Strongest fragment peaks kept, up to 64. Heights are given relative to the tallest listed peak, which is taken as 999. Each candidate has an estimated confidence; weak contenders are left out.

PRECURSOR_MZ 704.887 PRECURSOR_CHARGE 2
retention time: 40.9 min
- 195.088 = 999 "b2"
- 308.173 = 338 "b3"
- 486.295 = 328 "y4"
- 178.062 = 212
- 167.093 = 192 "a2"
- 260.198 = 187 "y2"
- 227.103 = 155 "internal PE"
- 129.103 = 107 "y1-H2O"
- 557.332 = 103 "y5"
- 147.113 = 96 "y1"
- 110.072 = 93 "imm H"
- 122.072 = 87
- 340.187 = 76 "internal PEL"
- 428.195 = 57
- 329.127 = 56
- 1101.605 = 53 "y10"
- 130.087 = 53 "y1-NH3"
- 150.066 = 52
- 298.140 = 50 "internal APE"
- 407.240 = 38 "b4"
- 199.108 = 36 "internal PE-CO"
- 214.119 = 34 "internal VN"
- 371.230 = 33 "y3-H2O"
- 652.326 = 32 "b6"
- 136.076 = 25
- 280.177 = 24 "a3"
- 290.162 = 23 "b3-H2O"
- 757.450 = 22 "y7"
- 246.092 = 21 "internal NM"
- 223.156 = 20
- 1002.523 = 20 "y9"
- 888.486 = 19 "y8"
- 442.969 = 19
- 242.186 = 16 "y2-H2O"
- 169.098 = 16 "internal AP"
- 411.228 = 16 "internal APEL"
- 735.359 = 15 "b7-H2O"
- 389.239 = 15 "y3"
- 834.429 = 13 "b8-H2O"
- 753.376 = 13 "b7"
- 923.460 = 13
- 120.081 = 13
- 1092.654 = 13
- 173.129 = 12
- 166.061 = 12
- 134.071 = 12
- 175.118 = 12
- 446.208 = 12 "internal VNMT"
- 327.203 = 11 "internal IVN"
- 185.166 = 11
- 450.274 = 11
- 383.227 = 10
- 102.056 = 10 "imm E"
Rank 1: GHIVNMTVAPELK - almost certain, 99%
Formula: C62H105N17O18S | Monoisotopic mass: 1407.7544 Da | Matched intensity: 83% | Neutral mass: 1407.759 Da

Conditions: The sample: material: cell pellet. Digested with trypsin. Tandem mass spectra were obtained on Q Exactive.